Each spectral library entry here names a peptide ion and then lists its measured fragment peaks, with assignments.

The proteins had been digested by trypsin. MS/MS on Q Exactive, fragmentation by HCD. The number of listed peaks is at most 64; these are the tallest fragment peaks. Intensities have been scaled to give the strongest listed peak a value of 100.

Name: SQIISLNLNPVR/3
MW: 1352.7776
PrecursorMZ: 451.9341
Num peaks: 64
101.071 9 Q immonium
102.055 5
102.092 10
105.066 12
110.072 22
120.081 57
123.117 46
129.102 38
130.065 18
130.086 18
132.081 8
136.076 46
143.094 40
143.118 12
145.050 8
147.113 24
158.093 8 y1-NH3
159.065 9
159.092 11
165.031 11
165.107 11
169.097 4
170.060 15
171.125 8
173.129 30
175.016 5
175.119 45 y1
183.113 8
184.133 23
186.124 9 y3^2
187.108 8
187.144 18
193.138 7
197.128 9
199.180 17
200.139 7
201.123 24
202.107 49
204.134 4
215.139 8
216.098 38 b2
216.123 28
226.118 10
227.175 10
228.134 10
237.128 8
244.166 9
245.149 7
250.154 100
251.150 4
260.197 8
272.169 4
284.185 14
284.683 15
312.715 4
329.182 17 b3
331.130 27
339.039 4
344.189 14
371.240 41 y3
377.091 15
395.102 31
485.283 28 y4
598.365 8 y5
Chance of being right: 0.99

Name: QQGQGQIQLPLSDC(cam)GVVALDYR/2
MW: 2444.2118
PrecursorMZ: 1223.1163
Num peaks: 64
175.119 14 y1
186.087 11 int QG
206.093 3
212.103 3
239.113 5 b2-H2O
240.098 19 b2-NH3
242.150 7 int QI
257.124 8 b2
296.135 5 b3-H2O
297.119 18 b3-NH3
299.171 3 int GQI
314.146 18 b3
338.182 100 y2
353.181 3
354.141 12
371.167 3 int QGQG
408.151 6
424.193 7 b4-H2O
425.177 24 b4-NH3
427.231 3 int QGQI
442.204 3 b4
453.209 12 y3
465.172 7
467.224 3
481.214 8 b5-H2O
482.200 26 b5-NH3
498.243 2
499.226 11 b5
566.293 3 y4
592.247 8
593.234 9
595.284 6
609.273 9 b6-H2O
610.257 15 b6-NH3
612.310 3
637.332 19 y5
705.331 3
722.357 3 b7-H2O
723.341 20 b7-NH3
733.360 2
736.397 11 y6
740.370 5 b7
850.417 7 b8-H2O
947.465 3
963.498 3 b9-H2O
964.491 11 b9-NH3
1052.515 22 y9
1167.544 9 y10
1206.089 3
1214.105 6 parent-H2O^2
1214.610 27 parent-NH3^2
1254.578 7 y11
1255.583 13
1464.716 73 y13
1465.718 84 y13 M+1
1577.806 16 y14
1688.832 10 y15-NH3
1705.852 9 y15
1706.863 18 y15 M+1
1763.146 2
1818.940 5 y16
1819.948 9 y16 M+1
2005.006 3
2092.046 3
Chance of being right: 0.99